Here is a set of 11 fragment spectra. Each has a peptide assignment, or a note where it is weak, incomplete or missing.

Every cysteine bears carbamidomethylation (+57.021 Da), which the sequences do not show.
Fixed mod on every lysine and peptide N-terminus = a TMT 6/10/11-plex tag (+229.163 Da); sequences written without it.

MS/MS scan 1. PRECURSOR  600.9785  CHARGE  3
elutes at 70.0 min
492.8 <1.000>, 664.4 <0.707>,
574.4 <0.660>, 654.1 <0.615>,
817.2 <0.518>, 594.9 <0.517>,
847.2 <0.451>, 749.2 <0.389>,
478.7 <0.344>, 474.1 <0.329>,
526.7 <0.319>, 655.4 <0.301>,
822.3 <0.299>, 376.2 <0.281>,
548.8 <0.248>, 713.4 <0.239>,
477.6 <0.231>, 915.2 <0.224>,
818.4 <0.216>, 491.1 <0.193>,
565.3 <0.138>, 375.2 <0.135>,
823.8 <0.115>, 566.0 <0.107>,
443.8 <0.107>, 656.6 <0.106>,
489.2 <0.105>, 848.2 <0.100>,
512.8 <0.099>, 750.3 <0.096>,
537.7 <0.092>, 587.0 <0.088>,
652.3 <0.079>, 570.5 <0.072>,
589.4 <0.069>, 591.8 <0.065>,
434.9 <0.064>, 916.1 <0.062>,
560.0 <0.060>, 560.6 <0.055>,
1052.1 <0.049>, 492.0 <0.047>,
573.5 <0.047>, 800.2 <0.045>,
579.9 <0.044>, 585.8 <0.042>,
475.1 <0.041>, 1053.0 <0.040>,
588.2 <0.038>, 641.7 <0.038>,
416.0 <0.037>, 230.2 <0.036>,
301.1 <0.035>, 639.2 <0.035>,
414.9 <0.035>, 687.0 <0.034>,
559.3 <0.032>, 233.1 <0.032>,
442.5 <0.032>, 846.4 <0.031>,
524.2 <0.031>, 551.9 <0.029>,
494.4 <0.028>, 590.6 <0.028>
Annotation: y1+ (376.2), b2+ (474.1), b2+ M+1 (475.1), y5++ (477.6), y2+ (491.1), y2+ M+1 (492.0), b6++ (492.8), b7-H2O++ (565.3), b7++ (574.4), b3+ (587.0), b3+ M+1 (588.2), precursor-H2O+++ (594.9), y3+ (654.1), b8++ or y8-H2O++ (655.4), y8++ (664.4), b9++ (713.4), y4+ (817.2), b5+ (847.2), b5+ M+1 (848.2)
Sequence: EDLPYHYYDK [0.99]
Cleavages seen: 7 of 9; Taxon: Mus musculus

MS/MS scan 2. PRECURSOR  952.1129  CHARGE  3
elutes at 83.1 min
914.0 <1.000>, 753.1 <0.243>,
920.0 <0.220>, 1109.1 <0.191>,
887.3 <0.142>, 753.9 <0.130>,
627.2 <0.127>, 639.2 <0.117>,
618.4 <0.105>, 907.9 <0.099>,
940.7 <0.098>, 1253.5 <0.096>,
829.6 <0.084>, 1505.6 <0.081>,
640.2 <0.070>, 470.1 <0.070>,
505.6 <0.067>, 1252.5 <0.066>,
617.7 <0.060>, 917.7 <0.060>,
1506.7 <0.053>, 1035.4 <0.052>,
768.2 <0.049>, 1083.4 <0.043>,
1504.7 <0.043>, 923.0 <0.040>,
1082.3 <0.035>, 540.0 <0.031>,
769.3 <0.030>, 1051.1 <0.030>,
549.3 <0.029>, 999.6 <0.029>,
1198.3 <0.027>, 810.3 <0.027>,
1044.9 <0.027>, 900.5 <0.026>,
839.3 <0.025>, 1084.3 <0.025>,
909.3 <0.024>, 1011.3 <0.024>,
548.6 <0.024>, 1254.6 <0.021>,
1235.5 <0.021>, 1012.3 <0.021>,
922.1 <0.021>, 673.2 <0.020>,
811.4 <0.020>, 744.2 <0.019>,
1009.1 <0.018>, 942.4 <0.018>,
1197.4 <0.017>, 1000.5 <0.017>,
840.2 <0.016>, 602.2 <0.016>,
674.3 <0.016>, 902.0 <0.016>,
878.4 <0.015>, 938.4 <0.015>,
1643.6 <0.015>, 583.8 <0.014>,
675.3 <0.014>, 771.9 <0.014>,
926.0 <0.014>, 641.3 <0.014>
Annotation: b9++ (548.6), b11-H3PO4++ (627.2), y5+ (639.2), b5+ (673.2), y14++ (753.1), y6+ (768.2), y6+ M+1 (769.3), b6+ (810.3), b14++ (829.6), y7+ (839.3), y7+ M+1 (840.2), b15++ (887.3), b7+ (938.4), y9+ (1011.3), b11-H3PO4+ (1252.5), y14+ (1504.7)
Sequence: ETAAAHQASSS[Phospho]PPIDAATAEPYGFR [0.70]; or ETAAAHQAS[Phospho]SSPPIDAATAEPYGFR [0.15]; or ETAAAHQASS[Phospho]SPPIDAATAEPYGFR [0.15]
The peaks do not settle the modification site.
Taxon: Mus musculus

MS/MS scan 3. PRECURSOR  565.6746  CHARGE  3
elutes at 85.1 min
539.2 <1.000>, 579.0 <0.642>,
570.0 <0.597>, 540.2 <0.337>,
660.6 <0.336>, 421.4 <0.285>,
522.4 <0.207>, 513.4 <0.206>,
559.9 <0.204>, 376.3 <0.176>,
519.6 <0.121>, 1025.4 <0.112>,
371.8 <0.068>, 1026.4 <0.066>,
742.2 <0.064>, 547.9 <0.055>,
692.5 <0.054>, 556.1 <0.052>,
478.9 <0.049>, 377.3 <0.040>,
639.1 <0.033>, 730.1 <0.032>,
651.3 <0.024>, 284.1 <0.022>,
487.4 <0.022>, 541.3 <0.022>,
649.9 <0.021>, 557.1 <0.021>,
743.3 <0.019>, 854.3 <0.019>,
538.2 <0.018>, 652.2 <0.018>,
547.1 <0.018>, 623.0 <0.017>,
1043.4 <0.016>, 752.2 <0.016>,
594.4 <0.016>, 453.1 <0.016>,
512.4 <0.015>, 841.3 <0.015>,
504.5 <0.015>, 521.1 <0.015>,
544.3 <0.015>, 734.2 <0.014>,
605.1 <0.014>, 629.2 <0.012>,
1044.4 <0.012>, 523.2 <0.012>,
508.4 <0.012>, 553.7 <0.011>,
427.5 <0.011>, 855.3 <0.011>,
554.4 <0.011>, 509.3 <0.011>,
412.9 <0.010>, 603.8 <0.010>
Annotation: b5++ (371.8), y1+ (376.3), y1+ M+1 (377.3), b6++ (421.4), b7++ (478.9), a3+ (487.4), b8-H2O++ (513.4), b8++ (522.4), y2+ (539.2), y2+ M+1 (540.2), precursor-H2O+++ (559.9), b9-H2O++ (570.0), b9++ (579.0), b10-H2O++ (651.3), b10++ (660.6), b5+ (742.2), b5+ M+1 (743.3), b8-H2O+ (1025.4), b8-H2O+ M+1 (1026.4)
Sequence: SVVNLVDSIYK [0.99]
Cleavages seen: 6 of 10; Taxon: Mus musculus

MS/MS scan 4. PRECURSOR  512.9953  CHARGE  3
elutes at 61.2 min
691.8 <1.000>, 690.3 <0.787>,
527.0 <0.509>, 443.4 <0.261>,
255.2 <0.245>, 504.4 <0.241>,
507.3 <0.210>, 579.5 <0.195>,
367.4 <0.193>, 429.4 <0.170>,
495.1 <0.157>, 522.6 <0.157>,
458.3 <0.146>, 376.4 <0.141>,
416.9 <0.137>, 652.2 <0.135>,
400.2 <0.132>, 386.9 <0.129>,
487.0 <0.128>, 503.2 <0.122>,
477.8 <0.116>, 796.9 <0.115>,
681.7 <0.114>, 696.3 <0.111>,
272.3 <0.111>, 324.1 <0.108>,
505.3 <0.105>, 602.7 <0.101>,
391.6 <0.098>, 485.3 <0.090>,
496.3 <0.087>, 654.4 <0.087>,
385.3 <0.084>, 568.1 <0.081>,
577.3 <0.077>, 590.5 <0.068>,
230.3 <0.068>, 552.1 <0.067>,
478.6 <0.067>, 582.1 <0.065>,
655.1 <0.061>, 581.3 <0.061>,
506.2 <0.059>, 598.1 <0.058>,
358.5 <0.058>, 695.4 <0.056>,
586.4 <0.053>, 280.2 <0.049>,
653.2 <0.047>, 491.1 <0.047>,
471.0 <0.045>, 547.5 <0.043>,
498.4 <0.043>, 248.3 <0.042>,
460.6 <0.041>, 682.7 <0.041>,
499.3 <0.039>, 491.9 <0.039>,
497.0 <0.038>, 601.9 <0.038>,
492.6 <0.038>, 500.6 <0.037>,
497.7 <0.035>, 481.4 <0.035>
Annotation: y1+ (376.4), b3++ (386.9), b4++ (443.4), precursor-H2O+++ (507.3), y3+ (652.2), y3+ M+1 (653.2)
Sequence: KQGLFEK [0.90]
Cleavages seen: 3 of 6; Taxon: Mus musculus

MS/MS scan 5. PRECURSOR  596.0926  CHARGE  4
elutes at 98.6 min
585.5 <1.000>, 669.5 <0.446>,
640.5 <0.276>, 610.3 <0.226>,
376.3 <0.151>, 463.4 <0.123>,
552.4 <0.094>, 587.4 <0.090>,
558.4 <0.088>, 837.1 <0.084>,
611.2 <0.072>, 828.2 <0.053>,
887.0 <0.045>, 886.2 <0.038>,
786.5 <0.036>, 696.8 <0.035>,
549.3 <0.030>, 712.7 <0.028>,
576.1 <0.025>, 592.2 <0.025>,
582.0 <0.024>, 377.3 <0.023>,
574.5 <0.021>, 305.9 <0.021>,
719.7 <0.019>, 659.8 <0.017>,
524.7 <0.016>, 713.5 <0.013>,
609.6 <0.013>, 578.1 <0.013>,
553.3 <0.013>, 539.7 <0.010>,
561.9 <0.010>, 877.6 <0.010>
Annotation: y3++ (305.9), y1+ (376.3), y1+ M+1 (377.3), y2+ (463.4), y3+ (610.3), y3+ M+1 (611.2), b12++ (786.5), b13-H2O++ (828.2), b13++ (837.1)
Sequence: TLGVRPDDDLLFTVFSK [0.90]
Cleavages seen: 5 of 16; Taxon: Mus musculus

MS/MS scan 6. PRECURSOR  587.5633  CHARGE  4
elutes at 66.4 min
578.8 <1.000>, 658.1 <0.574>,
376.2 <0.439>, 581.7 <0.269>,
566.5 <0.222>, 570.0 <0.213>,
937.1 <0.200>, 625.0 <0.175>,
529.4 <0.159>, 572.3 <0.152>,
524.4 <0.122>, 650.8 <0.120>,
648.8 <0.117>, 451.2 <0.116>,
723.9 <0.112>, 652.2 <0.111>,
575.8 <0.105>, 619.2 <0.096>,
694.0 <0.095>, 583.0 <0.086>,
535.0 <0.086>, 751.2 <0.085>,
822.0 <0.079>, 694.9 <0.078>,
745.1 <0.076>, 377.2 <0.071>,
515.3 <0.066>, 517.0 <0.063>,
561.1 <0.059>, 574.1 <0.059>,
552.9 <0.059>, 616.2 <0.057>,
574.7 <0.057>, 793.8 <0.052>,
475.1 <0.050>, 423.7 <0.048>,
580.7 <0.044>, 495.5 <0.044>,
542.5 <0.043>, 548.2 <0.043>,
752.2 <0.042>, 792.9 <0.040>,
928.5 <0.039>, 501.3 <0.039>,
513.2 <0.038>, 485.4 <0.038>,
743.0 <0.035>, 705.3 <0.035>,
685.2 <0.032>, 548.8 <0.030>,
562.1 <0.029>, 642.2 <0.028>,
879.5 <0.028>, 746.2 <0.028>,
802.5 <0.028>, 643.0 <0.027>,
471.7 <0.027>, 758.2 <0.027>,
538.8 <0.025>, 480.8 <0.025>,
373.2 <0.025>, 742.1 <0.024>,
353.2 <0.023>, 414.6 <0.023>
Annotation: y1+ (376.2), y1+ M+1 (377.2), y6++ (451.2), b8++ (524.4), y12+++ (535.0), y3-H2O+ or y13-H2O+++ (572.3), y9++ (650.8), y4+ (705.3), b11++ (723.9), y11++ (751.2), b15++ (937.1)
Sequence: VGMVETNSQDRPVDDVK [0.99]
Cleavages seen: 7 of 16; Taxon: Mus musculus

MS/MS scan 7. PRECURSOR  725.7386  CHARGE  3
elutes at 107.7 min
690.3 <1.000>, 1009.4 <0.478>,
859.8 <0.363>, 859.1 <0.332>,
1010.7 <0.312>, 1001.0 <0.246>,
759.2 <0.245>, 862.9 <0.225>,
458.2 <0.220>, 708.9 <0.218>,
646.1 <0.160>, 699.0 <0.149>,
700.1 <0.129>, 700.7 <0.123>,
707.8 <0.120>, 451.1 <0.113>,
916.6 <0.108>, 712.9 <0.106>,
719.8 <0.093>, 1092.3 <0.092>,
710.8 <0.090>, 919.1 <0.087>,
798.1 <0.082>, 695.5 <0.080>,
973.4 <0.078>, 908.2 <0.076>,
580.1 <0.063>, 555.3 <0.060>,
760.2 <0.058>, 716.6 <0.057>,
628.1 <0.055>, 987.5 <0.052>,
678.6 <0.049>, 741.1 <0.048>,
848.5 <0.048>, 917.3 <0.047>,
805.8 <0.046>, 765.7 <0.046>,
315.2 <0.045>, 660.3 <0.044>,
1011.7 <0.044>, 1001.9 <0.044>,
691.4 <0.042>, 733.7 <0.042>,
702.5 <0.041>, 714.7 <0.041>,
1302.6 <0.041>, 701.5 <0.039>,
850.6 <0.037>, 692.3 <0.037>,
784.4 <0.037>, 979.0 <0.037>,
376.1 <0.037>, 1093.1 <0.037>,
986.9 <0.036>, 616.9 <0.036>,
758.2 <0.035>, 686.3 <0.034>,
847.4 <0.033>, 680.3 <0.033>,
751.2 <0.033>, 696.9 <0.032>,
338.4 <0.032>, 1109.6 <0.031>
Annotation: a1+ (315.2), y3+ (451.1), b2+ (458.2), y8++ (555.3), y4+ (580.1), b4-H2O+ (628.1), b4+ (646.1), y10++ (660.3), y11++ or y5+ (708.9), precursor-H2O+++ (719.8), b11++ (733.7), b5+ (759.2), b5+ M+1 (760.2), b12++ (798.1), y14++ (859.8), b13++ (862.9), y15++ (916.6), b14++ (919.1), b15++ (1001.0), y8-NH3+ (1092.3)
Sequence: LDSTIPPLPFREEIYR [0.99]
Cleavages seen: 11 of 15; Taxon: Mus musculus

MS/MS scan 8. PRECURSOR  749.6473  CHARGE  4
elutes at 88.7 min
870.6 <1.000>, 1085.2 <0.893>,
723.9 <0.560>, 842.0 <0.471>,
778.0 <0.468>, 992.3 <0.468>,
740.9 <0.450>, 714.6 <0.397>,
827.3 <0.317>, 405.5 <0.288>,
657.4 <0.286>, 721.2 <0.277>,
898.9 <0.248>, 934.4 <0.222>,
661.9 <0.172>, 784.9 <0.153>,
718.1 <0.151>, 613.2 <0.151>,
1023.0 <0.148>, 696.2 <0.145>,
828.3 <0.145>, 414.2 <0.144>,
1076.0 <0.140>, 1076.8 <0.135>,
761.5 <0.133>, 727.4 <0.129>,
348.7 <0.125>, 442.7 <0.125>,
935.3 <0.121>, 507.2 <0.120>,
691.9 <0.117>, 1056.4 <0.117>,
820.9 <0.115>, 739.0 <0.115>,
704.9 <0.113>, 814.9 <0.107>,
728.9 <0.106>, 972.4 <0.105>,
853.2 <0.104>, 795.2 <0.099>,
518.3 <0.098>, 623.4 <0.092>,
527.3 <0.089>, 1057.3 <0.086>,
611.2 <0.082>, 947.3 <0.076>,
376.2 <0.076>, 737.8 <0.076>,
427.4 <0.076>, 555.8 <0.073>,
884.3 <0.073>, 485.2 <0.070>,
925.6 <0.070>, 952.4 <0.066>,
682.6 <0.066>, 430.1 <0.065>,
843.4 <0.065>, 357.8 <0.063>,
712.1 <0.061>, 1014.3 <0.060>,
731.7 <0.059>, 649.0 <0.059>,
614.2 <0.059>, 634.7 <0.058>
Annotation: b3+ (485.2), b4+ (613.2), b4+ M+1 (614.2), y16+++ (623.4), b5-H2O+ (696.2), b12++ or y12++ (721.2), y19+++ (723.9), y20+++ (761.5), y13++ (778.0), y21+++ (795.2), b6+ or b14++ (827.3), y14++ (842.0), y15++ (870.6), b7+ (884.3), y16++ (934.4), y17++ (992.3), y18++ (1056.4), y19++ (1085.2)
Sequence: AALQTIGEDQGQNPYTELLVLEAHR [0.99]
Cleavages seen: 10 of 24; Taxon: Mus musculus

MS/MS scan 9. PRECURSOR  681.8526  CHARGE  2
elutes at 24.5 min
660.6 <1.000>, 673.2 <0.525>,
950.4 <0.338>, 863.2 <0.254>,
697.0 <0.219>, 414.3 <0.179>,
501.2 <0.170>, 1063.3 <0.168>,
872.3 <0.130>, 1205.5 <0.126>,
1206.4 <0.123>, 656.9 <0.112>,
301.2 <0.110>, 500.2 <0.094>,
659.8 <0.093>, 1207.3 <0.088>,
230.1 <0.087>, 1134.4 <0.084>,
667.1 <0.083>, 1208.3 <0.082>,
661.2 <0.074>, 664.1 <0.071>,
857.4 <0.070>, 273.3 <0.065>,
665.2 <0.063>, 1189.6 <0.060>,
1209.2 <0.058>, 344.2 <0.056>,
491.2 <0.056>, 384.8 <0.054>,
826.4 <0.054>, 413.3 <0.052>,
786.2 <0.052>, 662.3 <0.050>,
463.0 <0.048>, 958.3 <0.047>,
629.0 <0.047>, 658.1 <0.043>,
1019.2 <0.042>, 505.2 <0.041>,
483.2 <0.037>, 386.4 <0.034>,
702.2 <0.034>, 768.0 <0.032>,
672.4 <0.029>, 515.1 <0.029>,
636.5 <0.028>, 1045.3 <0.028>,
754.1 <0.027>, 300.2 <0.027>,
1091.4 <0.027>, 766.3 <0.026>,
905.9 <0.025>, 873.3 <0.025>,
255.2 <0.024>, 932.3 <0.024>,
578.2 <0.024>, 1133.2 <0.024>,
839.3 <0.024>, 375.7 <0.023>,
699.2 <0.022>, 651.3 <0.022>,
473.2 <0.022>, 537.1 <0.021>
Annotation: y2-NH3+ (255.2), b1+ (344.2), b2+ (491.2), y9-H2O++ (501.2), y6+ (661.2), precursor-H2O++ (673.2), y8+ (872.3), b8+ (1091.4)
Sequence: NFPNSTNSPR [0.95]
Cleavages seen: 4 of 9; Taxon: Mus musculus

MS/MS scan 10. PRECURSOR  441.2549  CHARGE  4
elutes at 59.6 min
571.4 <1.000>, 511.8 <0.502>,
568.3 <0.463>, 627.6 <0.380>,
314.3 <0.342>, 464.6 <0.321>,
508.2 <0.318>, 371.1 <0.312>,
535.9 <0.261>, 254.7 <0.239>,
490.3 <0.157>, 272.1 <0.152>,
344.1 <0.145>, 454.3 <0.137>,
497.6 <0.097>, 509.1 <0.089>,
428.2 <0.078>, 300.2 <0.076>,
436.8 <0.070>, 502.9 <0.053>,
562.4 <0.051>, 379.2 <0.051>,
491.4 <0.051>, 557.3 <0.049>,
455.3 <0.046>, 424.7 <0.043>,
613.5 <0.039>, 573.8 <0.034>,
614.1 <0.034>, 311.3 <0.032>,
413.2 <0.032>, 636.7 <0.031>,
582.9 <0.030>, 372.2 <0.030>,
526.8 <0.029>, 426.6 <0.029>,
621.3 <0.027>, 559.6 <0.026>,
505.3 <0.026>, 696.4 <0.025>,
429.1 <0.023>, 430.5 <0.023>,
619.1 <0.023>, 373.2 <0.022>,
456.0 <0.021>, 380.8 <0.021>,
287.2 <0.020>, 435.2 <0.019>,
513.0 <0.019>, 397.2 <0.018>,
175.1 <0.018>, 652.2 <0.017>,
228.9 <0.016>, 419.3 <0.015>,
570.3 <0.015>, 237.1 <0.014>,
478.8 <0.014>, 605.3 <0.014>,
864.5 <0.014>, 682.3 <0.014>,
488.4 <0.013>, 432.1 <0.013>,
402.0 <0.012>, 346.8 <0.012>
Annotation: y4++ (254.7), y2+ (272.1), b3++ (314.3), y3+ (371.1), y3+ M+1 (372.2), b5++ (428.2), y8++ (454.3), b10+++ (464.6), b2+ (490.3), b2+ M+1 (491.4), b11+++ (497.6), y4+ (508.2), y4+ M+1 (509.1), y9++ (511.8), b7++ (535.9), y10++ (568.3), b8++ (571.4), y5+ (621.3), b9++ (627.6), b10++ (696.4)
Sequence: IFHIDTNALHVPR [0.99]
Cleavages seen: 9 of 12; Taxon: Mus musculus

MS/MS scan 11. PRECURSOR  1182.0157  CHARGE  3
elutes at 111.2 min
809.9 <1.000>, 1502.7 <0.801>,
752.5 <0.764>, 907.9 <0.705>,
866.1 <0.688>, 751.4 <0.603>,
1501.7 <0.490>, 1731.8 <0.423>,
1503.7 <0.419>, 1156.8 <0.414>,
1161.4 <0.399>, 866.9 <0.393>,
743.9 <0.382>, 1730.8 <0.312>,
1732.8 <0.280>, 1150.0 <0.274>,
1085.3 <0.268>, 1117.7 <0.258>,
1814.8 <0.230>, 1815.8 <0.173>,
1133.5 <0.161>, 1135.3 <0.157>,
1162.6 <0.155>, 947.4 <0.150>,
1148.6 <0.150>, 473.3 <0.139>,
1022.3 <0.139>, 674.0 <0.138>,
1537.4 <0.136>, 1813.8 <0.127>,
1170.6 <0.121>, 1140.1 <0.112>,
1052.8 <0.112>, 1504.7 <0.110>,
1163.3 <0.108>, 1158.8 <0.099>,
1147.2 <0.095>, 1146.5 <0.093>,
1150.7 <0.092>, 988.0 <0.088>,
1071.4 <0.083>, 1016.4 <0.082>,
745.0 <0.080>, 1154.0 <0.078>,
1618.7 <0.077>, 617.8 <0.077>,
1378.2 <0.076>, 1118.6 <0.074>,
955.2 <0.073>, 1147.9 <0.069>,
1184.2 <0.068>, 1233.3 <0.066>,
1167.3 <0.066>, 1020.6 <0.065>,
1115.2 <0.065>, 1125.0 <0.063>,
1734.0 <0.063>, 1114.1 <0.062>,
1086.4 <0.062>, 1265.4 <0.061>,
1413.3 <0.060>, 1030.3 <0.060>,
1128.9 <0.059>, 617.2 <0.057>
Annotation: y2+ (473.3), b11++ (674.0), y13++ (751.4), b15++ (866.1), y16++ (907.9), y17-H2O++ (955.2), y18++ (1020.6), b18++ (1022.3), y21-H2O++ (1147.2), b21-H2O++ (1158.8), y23++ (1265.4), y13+ (1501.7), b15+ (1730.8), y16+ (1813.8)
Sequence: FGPSQTPAAFLSALLPSQPPPVAVNALGLPK [0.60]; or something unlisted [0.40]

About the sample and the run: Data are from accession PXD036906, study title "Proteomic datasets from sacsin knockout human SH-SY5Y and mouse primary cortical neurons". The sample was prepared from Mus musculus. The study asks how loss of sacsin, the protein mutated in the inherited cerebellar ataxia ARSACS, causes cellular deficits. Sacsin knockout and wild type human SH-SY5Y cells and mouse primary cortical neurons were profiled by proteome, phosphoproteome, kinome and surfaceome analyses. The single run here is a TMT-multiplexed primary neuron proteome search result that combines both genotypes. Proteolysis was carried out with trypsin. Tandem mass spectra were obtained by CID. The fragment scans are low resolution (about ±0.5 m/z).